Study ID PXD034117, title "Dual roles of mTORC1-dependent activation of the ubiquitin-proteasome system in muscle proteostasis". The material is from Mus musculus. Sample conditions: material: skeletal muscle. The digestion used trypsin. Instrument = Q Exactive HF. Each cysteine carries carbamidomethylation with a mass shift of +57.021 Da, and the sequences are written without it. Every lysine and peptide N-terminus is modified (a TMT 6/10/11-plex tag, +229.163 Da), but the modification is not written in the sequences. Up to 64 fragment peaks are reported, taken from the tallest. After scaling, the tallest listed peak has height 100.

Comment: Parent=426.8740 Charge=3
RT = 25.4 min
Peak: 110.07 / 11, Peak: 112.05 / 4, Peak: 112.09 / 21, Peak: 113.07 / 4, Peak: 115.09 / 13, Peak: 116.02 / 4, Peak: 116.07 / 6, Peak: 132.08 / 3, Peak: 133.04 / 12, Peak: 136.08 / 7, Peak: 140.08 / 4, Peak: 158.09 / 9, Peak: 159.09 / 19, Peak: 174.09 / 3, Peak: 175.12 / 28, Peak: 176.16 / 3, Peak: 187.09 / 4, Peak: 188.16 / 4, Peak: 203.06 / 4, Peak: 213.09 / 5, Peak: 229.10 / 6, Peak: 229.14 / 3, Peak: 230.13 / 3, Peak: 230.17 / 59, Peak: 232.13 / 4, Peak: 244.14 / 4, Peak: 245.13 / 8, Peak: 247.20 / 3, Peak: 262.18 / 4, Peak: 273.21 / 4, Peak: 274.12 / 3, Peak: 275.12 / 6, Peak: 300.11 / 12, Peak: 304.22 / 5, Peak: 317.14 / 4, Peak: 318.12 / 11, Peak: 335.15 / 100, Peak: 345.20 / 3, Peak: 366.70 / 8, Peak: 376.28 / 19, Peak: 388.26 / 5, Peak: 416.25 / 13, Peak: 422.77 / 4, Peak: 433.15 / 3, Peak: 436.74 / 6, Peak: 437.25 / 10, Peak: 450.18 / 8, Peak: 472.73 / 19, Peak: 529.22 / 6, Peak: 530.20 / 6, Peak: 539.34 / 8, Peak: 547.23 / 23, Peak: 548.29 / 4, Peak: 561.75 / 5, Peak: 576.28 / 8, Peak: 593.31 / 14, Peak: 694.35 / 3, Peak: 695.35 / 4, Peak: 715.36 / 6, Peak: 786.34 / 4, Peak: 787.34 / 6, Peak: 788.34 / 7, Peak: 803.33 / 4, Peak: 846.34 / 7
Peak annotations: y1 at 175.12; y2 at 335.15; y3 at 450.18; y4 at 547.23; y4^2+ at 274.12; b1 at 416.25; b2 at 576.28; b3^2+ at 366.70; b5^2+ at 472.73; y1-NH3 at 158.09; y2-H2O at 317.14; y2-NH3 at 318.12; y3-NH3 at 433.15; y4-H2O at 529.22; y4-NH3 at 530.20; y6-NH3 at 846.34; b3-NH3 at 715.36; a1 at 388.26; a2 at 548.29; internal-PD at 213.09; Imm-R-NH3 at 112.09; Imm-C(cam) at 133.04; Imm-W at 159.09; intact tag at 230.17
Best hit: WCRPDCR
P(correct): 0.99
Also possible: n/a
Molecular formula: C50[13C]4H84N17[15N]O14S2; Precursor mass error: +3.2 ppm; Bonds covered: 6 of 6; Stretches of unproven order: none